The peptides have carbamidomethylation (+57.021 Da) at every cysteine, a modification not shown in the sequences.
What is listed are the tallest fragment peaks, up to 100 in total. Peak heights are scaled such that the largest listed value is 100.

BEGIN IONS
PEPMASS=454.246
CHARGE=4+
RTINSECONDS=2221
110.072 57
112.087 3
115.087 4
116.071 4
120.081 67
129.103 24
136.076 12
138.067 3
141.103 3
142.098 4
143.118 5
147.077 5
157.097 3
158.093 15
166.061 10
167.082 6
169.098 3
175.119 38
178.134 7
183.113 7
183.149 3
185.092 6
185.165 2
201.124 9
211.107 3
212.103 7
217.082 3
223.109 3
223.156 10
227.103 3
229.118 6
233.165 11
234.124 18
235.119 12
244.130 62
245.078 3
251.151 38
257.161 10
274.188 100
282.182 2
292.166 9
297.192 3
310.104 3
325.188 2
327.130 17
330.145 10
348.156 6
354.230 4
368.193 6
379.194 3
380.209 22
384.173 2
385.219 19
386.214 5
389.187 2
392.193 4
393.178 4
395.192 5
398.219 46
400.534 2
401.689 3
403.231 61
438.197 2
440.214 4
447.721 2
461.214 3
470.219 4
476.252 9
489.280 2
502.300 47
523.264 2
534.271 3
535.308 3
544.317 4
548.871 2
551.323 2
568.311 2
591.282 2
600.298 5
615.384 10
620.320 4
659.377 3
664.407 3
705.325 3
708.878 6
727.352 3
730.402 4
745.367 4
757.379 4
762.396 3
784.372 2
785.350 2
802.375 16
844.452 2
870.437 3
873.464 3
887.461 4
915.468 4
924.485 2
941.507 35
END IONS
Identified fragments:
m/z 110.072: H immonium
m/z 112.087: R-NH3 immonium
m/z 120.081: F immonium
m/z 136.076: Y immonium
m/z 157.097: PS-CO internal
m/z 158.093: y1-NH3
m/z 167.082: PS-H2O internal
m/z 175.119: y1
m/z 185.092: PS internal
m/z 201.124: DL-CO internal
m/z 212.103: PN internal
m/z 223.156: LH-CO internal
m/z 229.118: DL internal
m/z 233.165: a2
m/z 235.119: HP internal
m/z 251.151: LH internal
m/z 257.161: y2-NH3
m/z 274.188: y2
m/z 292.166: YK internal
m/z 327.130: PND internal
m/z 330.145: PSY-H2O internal
m/z 348.156: PSY internal
m/z 380.209: b3-H2O
m/z 385.219: y3-H2O
m/z 398.219: b3
m/z 400.534: b10^3+
m/z 403.231: y3
m/z 440.214: PNDL internal
m/z 476.252: PSYK internal
m/z 502.300: y4
m/z 534.271: b9-NH3^2+
m/z 535.308: y9^2+
m/z 600.298: b10^2+
m/z 615.384: y5
m/z 708.878: y12^2+
m/z 727.352: b6-H2O
m/z 745.367: b6
m/z 844.452: y7
m/z 873.464: b7
m/z 924.485: y8-NH3
m/z 941.507: y8
Proposed peptides:
1) FLHPSYKPNDLVEVR (confidence 99%)
Chemical formula: C84H128N22O23
Order not shown by the fragments: F1-H3, P4-Y6, N9-D10

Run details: Species: Homo sapiens. Which fragmentation method? HCD.